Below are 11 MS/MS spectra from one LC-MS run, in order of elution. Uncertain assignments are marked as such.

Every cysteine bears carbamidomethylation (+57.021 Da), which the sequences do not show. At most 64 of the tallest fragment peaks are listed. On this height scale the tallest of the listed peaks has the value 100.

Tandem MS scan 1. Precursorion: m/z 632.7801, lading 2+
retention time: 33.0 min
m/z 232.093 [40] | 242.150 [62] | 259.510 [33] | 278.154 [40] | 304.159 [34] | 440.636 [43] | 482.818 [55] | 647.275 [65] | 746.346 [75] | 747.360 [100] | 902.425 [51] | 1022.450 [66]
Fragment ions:
| m/z | ion |
|---|---|
| 304.16 | y2 |
| 647.28 | y6 |
| 746.35 | y7 |
| 902.43 | y9 |
| 232.09 | b3 |
Putative peptide: SGSMGVVGGNDER
Match probability: 0.90
Theoretical neutral mass: 1263.5514 Da

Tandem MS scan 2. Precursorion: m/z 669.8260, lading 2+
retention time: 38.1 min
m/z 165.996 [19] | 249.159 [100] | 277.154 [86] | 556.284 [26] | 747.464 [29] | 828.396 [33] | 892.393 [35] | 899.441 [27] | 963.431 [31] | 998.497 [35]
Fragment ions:
| m/z | ion |
|---|---|
| 892.39 | y8 |
| 963.43 | y9 |
| 277.15 | b2 |
| 556.28 | y5-CH4SO |
| 828.40 | y8-CH4SO |
| 998.50 | y10-CH4SO |
| 249.16 | a2 |
Putative peptide: LYVAGNTPNSM(+15.99)R
Match probability: 0.90
Theoretical neutral mass: 1337.6398 Da

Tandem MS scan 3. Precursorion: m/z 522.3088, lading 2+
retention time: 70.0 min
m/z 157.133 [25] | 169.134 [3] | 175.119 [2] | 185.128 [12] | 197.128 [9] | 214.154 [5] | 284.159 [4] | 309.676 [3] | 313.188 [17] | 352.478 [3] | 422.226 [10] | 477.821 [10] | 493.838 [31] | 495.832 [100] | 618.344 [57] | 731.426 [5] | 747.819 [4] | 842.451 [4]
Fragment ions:
| m/z | ion |
|---|---|
| 422.23 | y4 |
| 618.34 | y6 |
| 309.68 | y6^2 |
| 731.43 | y7 |
| 185.13 | b2 |
| 313.19 | b3 |
| 842.45 | y8-NH3 |
| 157.13 | a2 |
| 169.13 | int(PV-CO) |
| 197.13 | int(PV) |
| 284.16 | int(PVS) |
Putative peptide: ALQIPVSSTK
Match probability: 0.85
Other possibilities: something unlisted (0.15)
Theoretical neutral mass: 1042.6023 Da

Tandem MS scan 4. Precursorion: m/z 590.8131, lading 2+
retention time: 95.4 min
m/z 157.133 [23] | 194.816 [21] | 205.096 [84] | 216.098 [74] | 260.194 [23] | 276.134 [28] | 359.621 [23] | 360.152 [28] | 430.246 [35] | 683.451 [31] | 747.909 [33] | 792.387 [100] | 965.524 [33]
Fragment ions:
| m/z | ion |
|---|---|
| 260.19 | y2 |
| 965.52 | y8 |
| 216.10 | b2 |
Putative peptide: SQQTVETFLK
Match probability: 0.55
Other possibilities: something unlisted (0.45)

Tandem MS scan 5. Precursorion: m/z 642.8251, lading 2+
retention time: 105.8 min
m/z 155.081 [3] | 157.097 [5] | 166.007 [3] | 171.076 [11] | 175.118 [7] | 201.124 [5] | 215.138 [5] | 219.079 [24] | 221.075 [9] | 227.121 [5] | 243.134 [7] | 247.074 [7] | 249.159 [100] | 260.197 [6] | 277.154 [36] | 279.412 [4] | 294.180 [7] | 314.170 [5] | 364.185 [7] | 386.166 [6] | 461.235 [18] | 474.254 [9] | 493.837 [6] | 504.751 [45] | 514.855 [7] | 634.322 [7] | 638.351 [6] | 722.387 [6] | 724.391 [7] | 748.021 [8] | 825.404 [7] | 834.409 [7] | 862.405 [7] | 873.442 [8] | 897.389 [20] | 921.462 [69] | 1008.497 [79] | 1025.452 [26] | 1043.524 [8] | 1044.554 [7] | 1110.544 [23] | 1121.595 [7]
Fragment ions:
| m/z | ion |
|---|---|
| 260.20 | y2 |
| 638.35 | y5 |
| 921.46 | y8 |
| 1008.50 | y9 |
| 504.75 | y9^2 |
| 1121.60 | y10 |
| 277.15 | b2 |
| 364.19 | b3 |
| 461.24 | b4 |
| 897.39 | b8 |
| 1025.45 | b9 |
| 249.16 | a2 |
| 155.08 | int(PG) |
| 201.12 | int(LS) |
| 215.14 | int(EL-CO) |
| 243.13 | int(EL) |
Putative peptide: YLSPGELDQIK plus a sodium ion in place of a proton (+21.982 Da), site not determined
Match probability: 0.90

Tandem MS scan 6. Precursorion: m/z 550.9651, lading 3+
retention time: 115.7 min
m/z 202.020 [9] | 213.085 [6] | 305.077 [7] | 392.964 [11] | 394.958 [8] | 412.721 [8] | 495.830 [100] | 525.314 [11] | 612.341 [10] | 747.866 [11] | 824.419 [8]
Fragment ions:
| m/z | ion |
|---|---|
| 525.31 | y5 |
| 612.34 | y6 |
| 824.42 | y8 |
| 412.72 | y8^2 |
Putative peptide: AGSGVATLGLPDSPGVPR
Match probability: 0.60
Other possibilities: something unlisted (0.40)

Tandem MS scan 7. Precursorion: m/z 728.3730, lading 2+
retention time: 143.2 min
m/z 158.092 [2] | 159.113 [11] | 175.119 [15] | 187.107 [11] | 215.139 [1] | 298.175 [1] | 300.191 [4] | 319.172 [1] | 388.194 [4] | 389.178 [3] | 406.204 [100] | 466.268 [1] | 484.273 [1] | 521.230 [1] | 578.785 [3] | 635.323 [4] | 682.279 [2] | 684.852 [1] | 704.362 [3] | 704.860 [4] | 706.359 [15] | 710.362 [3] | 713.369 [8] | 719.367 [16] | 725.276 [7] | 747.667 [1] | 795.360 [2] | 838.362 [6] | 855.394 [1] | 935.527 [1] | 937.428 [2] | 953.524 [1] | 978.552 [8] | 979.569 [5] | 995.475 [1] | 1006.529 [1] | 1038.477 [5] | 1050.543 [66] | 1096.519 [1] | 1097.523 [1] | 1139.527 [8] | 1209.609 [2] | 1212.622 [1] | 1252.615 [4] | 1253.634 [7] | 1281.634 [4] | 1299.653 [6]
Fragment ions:
| m/z | ion |
|---|---|
| 175.12 | y1 |
| 855.39 | y9 |
| 578.79 | y12^2 |
| 635.32 | y13^2 |
| 684.85 | y14^2 |
| 187.11 | b2 |
| 300.19 | b3 |
| 1281.63 | b14 |
| 158.09 | y1-NH3 |
| 682.28 | y7-NH3 |
| 838.36 | y9-NH3 |
| 937.43 | y10-NH3 |
| 1038.48 | y11-NH3 |
| 1139.53 | y12-NH3 |
| 1252.62 | y13-NH3 |
| 484.27 | b5-H2O |
| 159.11 | a2 |
| 1253.63 | a14 |
| 719.37 | precursor-H2O^2 |
Putative peptide: SVITTVVGAADSASR with a sodium ion in place of a proton (+21.982 Da); the site is not settled
Match probability: 0.40
Other possibilities: something unlisted (0.60)

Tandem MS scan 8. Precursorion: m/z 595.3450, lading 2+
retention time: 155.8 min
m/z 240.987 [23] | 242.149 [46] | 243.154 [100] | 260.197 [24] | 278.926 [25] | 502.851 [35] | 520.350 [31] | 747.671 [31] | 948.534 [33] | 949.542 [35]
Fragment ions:
| m/z | ion |
|---|---|
| 260.20 | y2 |
| 520.35 | y4 |
| 948.53 | y8 |
| 242.15 | b2 |
| 949.54 | y8 isotope |
Putative peptide: IQADEILFLK
Match probability: 0.80
Other possibilities: something unlisted (0.20)

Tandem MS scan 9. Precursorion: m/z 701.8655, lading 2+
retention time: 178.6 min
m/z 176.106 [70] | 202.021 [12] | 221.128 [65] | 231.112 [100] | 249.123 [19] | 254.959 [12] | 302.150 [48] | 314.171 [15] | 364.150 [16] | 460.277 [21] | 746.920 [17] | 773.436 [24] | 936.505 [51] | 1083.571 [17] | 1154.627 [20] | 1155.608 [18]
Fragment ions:
| m/z | ion |
|---|---|
| 460.28 | y4 |
| 773.44 | y7 |
| 936.51 | y8 |
| 1083.57 | y9 |
| 249.12 | b2 |
| 231.11 | b2-H2O |
| 302.15 | b3-H2O |
| 221.13 | a2 |
| 314.17 | int(EAL) |
| 364.15 | int(YEA) |
Putative peptide: FTAFYEALLEAK
Match probability: 0.90
Theoretical neutral mass: 1401.7180 Da

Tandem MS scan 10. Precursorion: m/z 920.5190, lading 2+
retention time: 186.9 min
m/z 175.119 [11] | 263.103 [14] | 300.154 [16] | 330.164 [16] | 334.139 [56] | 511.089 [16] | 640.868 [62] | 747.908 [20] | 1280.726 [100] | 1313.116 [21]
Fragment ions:
| m/z | ion |
|---|---|
| 175.12 | y1 |
| 1280.73 | y14 |
| 640.87 | y14^2 |
| 263.10 | b2 |
| 334.14 | b3 |
| 300.15 | int(DAI) |
Putative peptide: FDAILPPGTGAILAVAASR
Match probability: 0.60
Other possibilities: something unlisted (0.40)

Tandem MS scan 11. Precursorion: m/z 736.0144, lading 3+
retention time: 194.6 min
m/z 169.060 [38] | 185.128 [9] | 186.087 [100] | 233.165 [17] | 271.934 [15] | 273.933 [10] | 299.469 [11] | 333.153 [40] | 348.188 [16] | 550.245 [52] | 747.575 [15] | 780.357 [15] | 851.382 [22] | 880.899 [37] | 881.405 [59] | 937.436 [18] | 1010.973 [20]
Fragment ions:
| m/z | ion |
|---|---|
| 348.19 | y3 |
| 550.25 | y5 |
| 780.36 | y7 |
| 851.38 | y8 |
| 880.90 | y17^2 |
| 937.44 | y18^2 |
| 1010.97 | y19^2 |
| 186.09 | b2 |
| 333.15 | b3 |
| 169.06 | b2-NH3 |
| 185.13 | int(AL) |
| 881.41 | y17^2 isotope |
Putative peptide: GQFISTSEIDALAAMVSDSNK + a sodium ion in place of a proton (+21.982 Da) (site open)
Match probability: 0.40
Other possibilities: something unlisted (0.60)

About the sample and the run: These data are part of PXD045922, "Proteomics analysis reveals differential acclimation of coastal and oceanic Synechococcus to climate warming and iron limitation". Two marine Synechococcus strains, an oceanic isolate (clade II) and a coastal isolate (clade CB5), were acclimated in semi-continuous triplicate cultures to iron-replete or iron-limited conditions at 27°C and 30°C to study how warming and iron limitation jointly shape physiology and the proteome. Proteomes were compared between temperature and iron treatments within each strain. Recorded for this sample: organism: Synechococcus sp; material: cells; medium: Aquil synthetic seawater. Digestion enzyme: trypsin. MS instrument: Q Exactive.